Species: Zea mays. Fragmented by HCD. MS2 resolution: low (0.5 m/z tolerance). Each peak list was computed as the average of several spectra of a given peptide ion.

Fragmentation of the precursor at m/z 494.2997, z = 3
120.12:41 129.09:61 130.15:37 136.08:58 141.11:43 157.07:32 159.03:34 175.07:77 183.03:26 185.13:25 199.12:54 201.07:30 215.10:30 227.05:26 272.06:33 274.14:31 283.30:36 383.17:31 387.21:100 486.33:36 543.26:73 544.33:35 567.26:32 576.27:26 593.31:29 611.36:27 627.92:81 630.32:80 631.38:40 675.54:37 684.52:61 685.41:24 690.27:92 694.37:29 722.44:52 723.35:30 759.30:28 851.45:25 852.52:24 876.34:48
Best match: IIRPLEESGVLVR, probability 0.99
Calculated mass: 1479.8773 Da
Order not fixed by the main ion series: P4-L5
Ion assignments: y1-H2O = 157.07; y1 = 175.07; a2 = 199.12; b2 = 227.05; y2 = 274.14; b3 = 383.17; y3 = 387.21; y4 = 486.33; y5 = 543.26; y5 13C = 544.33; b5-NH3 = 576.27; b5 = 593.31; y11²⁺ = 627.92; y6 = 630.32; y6 13C = 631.38; y12²⁺ = 684.52; a6 = 694.37; b6 = 722.44; b6 13C = 723.35; y7 = 759.30; b7 = 851.45